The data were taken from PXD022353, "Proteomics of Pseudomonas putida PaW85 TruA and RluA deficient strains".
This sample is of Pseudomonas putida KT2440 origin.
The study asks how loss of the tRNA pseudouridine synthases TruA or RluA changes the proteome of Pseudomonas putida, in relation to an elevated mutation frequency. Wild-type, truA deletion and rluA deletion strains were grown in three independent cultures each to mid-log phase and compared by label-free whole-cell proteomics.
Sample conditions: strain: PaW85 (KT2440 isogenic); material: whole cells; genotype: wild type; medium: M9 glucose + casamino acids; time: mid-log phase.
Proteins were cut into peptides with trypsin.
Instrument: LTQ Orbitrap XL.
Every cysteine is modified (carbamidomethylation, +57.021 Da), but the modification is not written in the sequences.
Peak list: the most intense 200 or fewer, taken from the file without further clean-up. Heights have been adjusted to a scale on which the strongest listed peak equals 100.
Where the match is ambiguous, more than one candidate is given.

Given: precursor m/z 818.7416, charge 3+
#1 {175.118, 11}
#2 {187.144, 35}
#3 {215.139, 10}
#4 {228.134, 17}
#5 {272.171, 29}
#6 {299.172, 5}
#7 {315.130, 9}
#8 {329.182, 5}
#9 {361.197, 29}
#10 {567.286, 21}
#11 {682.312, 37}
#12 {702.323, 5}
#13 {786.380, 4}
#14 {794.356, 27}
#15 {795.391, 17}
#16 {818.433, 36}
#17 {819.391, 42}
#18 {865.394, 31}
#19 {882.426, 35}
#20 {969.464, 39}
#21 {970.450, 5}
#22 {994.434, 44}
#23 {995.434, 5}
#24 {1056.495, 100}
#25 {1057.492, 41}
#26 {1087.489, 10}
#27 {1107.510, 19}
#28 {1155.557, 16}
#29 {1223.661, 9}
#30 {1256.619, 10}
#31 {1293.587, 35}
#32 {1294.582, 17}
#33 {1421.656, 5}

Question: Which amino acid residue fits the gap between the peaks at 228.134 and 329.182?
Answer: The peaks are 101.048 apart, matching threonine (T) with residue mass 101.048.

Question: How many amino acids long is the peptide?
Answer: It contains 23 residues.

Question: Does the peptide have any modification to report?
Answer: Modifications to report: none.

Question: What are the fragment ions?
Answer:
  175.118 y1
  228.134 b2
  299.172 NIA internal
  315.130 NAE internal
  329.182 b3
  567.286 y4
  682.312 y5
  795.391 y6
  865.394 y7-NH3
  882.426 y7
  969.464 y8
  1056.495 y9
  1057.492 y9 M+1
  1155.557 y10
  1256.619 y11

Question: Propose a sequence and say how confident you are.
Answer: LNTVASNIANAETVSSSIDQTYR
Estimated probability: 99%

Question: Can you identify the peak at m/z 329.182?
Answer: m/z 329.182 represents b3, namely the first 3 residues (LNT), charge 1+.

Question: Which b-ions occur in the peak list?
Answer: b2 and b3.